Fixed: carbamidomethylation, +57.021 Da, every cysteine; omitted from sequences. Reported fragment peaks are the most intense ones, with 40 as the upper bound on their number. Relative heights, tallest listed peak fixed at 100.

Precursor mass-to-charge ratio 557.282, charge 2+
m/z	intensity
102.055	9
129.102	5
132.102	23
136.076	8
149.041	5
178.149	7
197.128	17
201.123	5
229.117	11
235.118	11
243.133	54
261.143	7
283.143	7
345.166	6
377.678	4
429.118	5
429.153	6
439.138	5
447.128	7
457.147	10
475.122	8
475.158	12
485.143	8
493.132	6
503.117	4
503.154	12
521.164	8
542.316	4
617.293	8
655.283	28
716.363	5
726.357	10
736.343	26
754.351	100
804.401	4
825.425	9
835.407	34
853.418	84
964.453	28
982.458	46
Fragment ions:
Imm-E	102.055
y(1)	132.102
Imm-Y	136.076
int(EV-CO)	201.123
int(EV)	229.117
b(2)	235.118
y(2)-H2O	243.133
y(2)	261.143
b(3)-H2O	345.166
b(6)^2	377.678
int(PQYEV)	617.293
b(5)	655.283
int(PQYEVV)	716.363
a(6)	726.357
b(6)-H2O	736.343
b(6)	754.351
a(7)	825.425
b(7)-H2O	835.407
b(7)	853.418
b(8)-H2O	964.453
b(8)	982.458
Proposed sequence: HPQYEVVEI
Match probability: 99%
Molecular formula: C51H76N12O16
Monoisotopic mass: 1112.5502 Da
Matched intensity: 79%
Bond coverage: 5 of 8
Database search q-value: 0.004
Protein match: Transportin-3 (TNPO3, Q9Y5L0)
Protein positions: 333-341
Species: Homo sapiens
Order taken from the database: H1-P2, Q3-E5

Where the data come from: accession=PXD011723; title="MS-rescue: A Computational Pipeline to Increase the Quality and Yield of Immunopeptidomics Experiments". Species sampled: Homo sapiens. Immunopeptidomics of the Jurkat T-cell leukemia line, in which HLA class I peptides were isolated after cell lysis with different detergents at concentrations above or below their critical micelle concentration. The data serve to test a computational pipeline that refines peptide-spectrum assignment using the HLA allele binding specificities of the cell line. No digest: the peptides were measured without adding a protease. Measured on Orbitrap Fusion Lumos.